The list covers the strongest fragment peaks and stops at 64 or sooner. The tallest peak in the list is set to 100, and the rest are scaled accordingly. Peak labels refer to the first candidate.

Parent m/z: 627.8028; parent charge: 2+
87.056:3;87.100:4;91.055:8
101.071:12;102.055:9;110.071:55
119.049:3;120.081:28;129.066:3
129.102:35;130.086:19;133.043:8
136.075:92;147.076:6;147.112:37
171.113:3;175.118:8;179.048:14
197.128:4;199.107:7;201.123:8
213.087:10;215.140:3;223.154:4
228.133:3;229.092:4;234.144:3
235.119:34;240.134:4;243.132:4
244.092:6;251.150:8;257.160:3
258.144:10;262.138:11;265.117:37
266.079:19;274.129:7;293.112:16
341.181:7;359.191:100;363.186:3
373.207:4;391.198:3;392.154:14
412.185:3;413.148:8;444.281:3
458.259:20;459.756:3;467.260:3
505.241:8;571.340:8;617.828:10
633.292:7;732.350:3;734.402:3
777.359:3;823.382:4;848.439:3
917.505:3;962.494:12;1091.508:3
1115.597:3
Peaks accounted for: 147.112 -> y1 +K, 262.138 -> y2 +D, 359.191 -> y3 +P, 458.259 -> y4 +V, 571.340 -> y5 +I, 734.402 -> y6 +Y, 848.439 -> y7 +N, 962.494 -> y8 +N, 293.112 -> b2 +YE, 129.102 -> y1-H2O, 130.086 -> y1-NH3, 341.181 -> y3-H2O, 265.117 -> a2, 197.128 -> internal VP, 213.087 -> internal PD, 229.092 -> internal NN, 244.092 -> internal EN, 391.198 -> internal NYI, 392.154 -> internal NNY, 505.241 -> internal NNYI, 87.056 -> immonium N, 102.055 -> immonium E, 136.075 -> immonium Y
Candidate peptides:
1. YENNYIVPDK (0.99)
PTMs: none; Elemental formula: C57H83N13O19; Theoretical neutral mass: 1253.5928 Da; Mass error: -1.4 ppm; Backbone bonds with an ion: 8 of 9; Protein match: DNA polymerase alpha catalytic subunit (POLA1, P09884); Organism: Homo sapiens; Observed mass: 1253.591 Da; Residues the ladder does not order: Y1-E2

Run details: Source species: Homo sapiens. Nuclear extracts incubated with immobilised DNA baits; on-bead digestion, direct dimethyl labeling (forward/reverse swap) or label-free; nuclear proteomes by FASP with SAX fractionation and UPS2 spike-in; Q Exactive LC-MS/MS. Sample conditions: strain: K562; treatment: none (nuclear proteome); extract: nuclear extract, FASP digest; method: label-free, SAX fractionation; fraction: SAX pH 8. Precursors were fragmented using HCD.